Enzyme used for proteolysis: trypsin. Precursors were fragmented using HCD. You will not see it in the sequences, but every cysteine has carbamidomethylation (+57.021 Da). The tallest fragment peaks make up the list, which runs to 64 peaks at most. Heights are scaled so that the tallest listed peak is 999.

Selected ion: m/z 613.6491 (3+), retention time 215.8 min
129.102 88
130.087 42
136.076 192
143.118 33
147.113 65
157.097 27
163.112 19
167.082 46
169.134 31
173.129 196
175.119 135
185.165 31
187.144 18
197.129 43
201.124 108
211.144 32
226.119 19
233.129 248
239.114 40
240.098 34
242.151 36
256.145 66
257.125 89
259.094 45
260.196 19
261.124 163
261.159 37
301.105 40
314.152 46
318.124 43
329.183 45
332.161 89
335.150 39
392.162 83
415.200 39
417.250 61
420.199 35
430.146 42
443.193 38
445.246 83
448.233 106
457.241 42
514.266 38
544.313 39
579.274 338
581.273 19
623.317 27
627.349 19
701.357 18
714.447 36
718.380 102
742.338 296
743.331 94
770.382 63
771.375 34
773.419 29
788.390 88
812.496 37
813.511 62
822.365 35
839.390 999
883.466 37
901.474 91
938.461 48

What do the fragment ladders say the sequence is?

The 3+ precursor at m/z 613.6491 corresponds to a neutral mass of 1837.925 Da.

y ladder, read from the C-terminal end, beginning with water plus a proton (19.018):
y1 175.119: +156.101 = R
y2 335.150: +160.031 = C(+57.02)
y3 448.233: +113.083 = L/I
y4 579.274: +131.041 = M
y5 742.338: +163.064 = Y
y6 839.390: +97.052 = P
y7 938.461: +99.071 = V
From the final y ion to the whole peptide (MH+): 900.47 = a gap, left open

b series, N-terminal residue first, counted from a proton (1.007):
b2 201.124: +200.117 = a gap consistent with L/I + S, or T + V
b3 329.183: +128.059 = Q
b4 457.241: +128.058 = Q
b? 788.390: +331.149 = a gap, left open
b? 901.474: +113.084 = L/I

Sequence with mass gaps: (200.117 Da)QQ(331.149 Da)LVPYMLCR. Each L may be isoleucine.

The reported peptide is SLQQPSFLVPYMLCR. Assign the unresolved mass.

The gap of 200.117 is SL, calculated 200.116.
The gap of 331.149 is PSF, calculated 331.153.
Calculated mass 1837.922 Da; observed 1837.925 Da.

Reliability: 99%
Ions assigned: 136.076 imm Y; 169.134 internal VP-CO; 173.129 a2+; 175.119 y1+; 197.129 internal VP; 201.124 b2+; 226.119 internal QP; 233.129 internal PY-CO; 242.151 internal LQ; 257.125 internal QQ; 261.124 internal PY; 261.159 internal FL; 314.152 internal PSF-H2O; 318.124 y2-NH3+; 329.183 b3+; 332.161 internal PSF; 335.150 y2+; 392.162 internal PYM; 420.199 y6++; 445.246 internal PSFL; 448.233 y3+; 457.241 b4+; 544.313 internal PSFLV; 579.274 y4+; 623.317 b6-H2O+; 742.338 y5+; 770.382 b7-H2O+; 788.390 b7+; 822.365 y6-NH3+; 839.390 y6+; 883.466 b8-H2O+; 901.474 b8+; 938.461 y7+